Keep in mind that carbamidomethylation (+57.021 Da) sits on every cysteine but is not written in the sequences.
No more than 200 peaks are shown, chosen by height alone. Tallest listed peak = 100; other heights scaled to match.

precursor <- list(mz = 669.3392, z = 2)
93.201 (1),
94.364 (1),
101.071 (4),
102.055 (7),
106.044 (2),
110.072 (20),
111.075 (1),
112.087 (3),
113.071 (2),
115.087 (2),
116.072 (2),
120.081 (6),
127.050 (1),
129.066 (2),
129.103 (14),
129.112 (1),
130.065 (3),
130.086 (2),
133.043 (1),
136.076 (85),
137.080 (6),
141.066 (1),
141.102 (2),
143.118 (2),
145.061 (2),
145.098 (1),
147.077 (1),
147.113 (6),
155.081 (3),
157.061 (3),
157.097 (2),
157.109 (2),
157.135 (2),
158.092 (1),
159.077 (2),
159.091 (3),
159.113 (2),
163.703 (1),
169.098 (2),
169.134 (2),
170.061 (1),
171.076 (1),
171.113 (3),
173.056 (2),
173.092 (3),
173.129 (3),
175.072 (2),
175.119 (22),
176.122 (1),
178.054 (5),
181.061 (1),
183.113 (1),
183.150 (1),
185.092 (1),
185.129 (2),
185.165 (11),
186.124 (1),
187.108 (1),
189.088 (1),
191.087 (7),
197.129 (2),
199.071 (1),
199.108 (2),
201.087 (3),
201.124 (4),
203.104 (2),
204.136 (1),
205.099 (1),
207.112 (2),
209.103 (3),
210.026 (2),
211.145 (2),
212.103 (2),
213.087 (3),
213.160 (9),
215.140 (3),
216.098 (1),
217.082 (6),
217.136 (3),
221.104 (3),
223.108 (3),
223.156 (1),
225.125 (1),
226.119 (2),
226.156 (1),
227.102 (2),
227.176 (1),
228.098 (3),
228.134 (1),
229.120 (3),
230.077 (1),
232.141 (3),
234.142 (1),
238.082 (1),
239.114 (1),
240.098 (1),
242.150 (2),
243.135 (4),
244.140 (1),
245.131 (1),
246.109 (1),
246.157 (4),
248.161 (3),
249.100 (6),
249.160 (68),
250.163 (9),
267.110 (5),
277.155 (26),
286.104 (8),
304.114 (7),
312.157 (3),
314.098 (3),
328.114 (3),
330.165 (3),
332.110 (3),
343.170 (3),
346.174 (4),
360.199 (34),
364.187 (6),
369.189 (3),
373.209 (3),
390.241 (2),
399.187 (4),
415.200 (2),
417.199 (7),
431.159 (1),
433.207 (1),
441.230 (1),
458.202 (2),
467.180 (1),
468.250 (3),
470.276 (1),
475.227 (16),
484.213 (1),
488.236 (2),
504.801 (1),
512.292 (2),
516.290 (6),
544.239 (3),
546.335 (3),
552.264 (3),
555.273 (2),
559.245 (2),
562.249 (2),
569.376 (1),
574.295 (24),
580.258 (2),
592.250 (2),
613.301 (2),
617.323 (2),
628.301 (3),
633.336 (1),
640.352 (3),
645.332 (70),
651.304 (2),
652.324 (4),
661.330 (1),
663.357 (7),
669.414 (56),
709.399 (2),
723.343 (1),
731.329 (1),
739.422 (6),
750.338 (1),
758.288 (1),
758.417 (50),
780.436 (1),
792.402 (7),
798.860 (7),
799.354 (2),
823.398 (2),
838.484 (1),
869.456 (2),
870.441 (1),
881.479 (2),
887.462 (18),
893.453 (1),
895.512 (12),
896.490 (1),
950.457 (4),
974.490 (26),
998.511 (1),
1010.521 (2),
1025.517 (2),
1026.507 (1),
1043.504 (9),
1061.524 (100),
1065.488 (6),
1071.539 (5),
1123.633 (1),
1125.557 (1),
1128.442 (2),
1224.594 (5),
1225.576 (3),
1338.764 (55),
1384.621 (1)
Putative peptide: LYSSEIAVDNAR - confident
Modifications: none | Calculated mass: 1336.6623 Da | Error: +1.2 ppm | Matched intensity: 59% | Cleavages seen: 11 of 11 | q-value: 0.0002 | Order not fixed by the main ion series: none
Peak assignments: y10 at 1061.524, Y immonium at 136.076, y6 at 645.332, a2 at 249.160, y7 at 758.417, y3 at 360.199, b2 at 277.155, y9 at 974.490, y5 at 574.295, y1 at 175.119, y8 at 887.462, y4 at 475.227, a2+i at 250.163, y10-H2O at 1043.504, int(SSE-H2O) at 286.104, E immonium at 102.055, int(SSE) at 304.114, int(SSEI) at 417.199, Y immonium+i at 137.080, int(SE) at 217.082, b3 at 364.187, y11 at 1224.594, b3-H2O at 346.174, y2 at 246.157, int(EI) at 243.135, int(SEI) at 330.165, y3-NH3 at 343.170, int(SS-H2O) at 157.061, a5 at 552.264, int(SEI-H2O) at 312.157, int(EI-CO) at 215.140, R-NH3 immonium at 112.087, int(AV) at 171.113, y6-NH3 at 628.301, int(SS) at 175.072, b5-H2O at 562.249, int(IA) at 185.129, int(IA-CO) at 157.135, y1-H2O at 157.109, y8-H2O at 869.456, int(AV-CO) at 143.118, b5 at 580.258, y4-NH3 at 458.202, b4-H2O at 433.207, int(DN) at 230.077, int(YSSE) at 467.180, y1-NH3 at 158.092, int(SS-CO) at 147.077, int(SE-H2O) at 199.071, int(EI-H2O) at 225.125, y1+i at 176.122, int(SE-CO) at 189.088, y8-NH3 at 870.441, R immonium at 129.112, int(EI)+i at 244.140

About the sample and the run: Taxonomy: Streptomyces rimosus subsp. rimosus. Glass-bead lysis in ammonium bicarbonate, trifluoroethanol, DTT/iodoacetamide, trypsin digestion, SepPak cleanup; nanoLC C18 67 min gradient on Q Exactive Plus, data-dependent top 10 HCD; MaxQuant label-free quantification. Conditions of this sample: material: cells. Protease used: trypsin. Processing: isotope clusters collapsed and converted to charge 1; other peaks left as measured.